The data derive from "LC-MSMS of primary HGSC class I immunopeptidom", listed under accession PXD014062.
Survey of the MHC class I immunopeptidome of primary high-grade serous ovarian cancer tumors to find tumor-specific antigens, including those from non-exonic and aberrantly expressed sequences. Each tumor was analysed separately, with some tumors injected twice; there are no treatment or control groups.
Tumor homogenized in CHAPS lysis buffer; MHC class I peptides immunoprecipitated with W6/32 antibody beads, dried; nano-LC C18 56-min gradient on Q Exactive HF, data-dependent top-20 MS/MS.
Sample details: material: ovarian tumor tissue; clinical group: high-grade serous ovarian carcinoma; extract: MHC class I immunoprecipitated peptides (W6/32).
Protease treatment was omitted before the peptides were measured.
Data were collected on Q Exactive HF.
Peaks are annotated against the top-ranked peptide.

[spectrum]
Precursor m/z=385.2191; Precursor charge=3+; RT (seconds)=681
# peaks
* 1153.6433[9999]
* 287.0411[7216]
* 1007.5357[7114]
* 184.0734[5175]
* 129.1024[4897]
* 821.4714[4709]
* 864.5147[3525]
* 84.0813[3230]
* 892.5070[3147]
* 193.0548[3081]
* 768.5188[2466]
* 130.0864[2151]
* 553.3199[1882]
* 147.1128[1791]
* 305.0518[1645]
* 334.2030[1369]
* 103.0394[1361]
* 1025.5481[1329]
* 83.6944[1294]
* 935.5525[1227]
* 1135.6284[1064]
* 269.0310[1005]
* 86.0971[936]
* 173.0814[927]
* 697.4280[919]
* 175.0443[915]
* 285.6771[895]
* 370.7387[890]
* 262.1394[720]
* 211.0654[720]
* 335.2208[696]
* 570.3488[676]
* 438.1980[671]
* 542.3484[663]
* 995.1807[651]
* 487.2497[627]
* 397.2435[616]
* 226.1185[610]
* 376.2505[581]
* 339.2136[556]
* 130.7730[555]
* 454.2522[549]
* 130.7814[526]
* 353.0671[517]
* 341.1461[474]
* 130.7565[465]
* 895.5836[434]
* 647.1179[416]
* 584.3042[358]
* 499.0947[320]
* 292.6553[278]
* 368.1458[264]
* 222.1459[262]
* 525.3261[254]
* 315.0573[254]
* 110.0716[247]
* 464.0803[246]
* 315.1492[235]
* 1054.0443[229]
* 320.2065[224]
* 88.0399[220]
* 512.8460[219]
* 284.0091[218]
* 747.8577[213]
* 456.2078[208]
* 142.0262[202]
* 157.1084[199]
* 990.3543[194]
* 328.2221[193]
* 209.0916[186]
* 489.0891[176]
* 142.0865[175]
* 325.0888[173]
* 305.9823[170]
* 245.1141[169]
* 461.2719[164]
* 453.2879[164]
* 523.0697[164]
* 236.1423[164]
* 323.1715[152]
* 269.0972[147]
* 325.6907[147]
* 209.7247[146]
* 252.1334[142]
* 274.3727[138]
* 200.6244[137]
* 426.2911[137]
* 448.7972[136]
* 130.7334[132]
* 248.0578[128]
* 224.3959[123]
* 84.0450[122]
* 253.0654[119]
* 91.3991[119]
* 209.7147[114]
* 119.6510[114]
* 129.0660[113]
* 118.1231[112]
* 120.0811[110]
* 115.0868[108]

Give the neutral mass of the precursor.
Using (m/z − 1.00728) × 3, the mass is 1152.635 Da.

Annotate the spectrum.
84.0813 -> Imm-K-NH3 | 88.0399 -> Imm-D | 129.1024 -> y1-H2O | 130.0864 -> y1-NH3 | 147.1128 -> y1 | 157.1084 -> b2(2+) | 200.6244 -> b3(2+) | 226.1185 -> internal-PGA | 236.1423 -> b4(2+) | 245.1141 -> y2-NH3 | 252.1334 -> internal-PPG | 262.1394 -> y2 | 285.6771 -> b5(2+) | 292.6553 -> y6(2+) | 323.1715 -> internal-PPGA | 325.6907 -> b6-NH3(2+) | 334.2030 -> b6(2+) | 341.1461 -> internal-PGAD | 438.1980 -> internal-PPGAD | 454.2522 -> b4-NH3 | 487.2497 -> y5 | 542.3484 -> a5 | 553.3199 -> b5-NH3 | 570.3488 -> b5 | 584.3042 -> y6 | 821.4714 -> b8 | 864.5147 -> a9 | 892.5070 -> b9 | 1007.5357 -> b10 | 1153.6433 -> parent

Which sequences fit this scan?
RRSAVPPGADK
Estimated confidence: 99%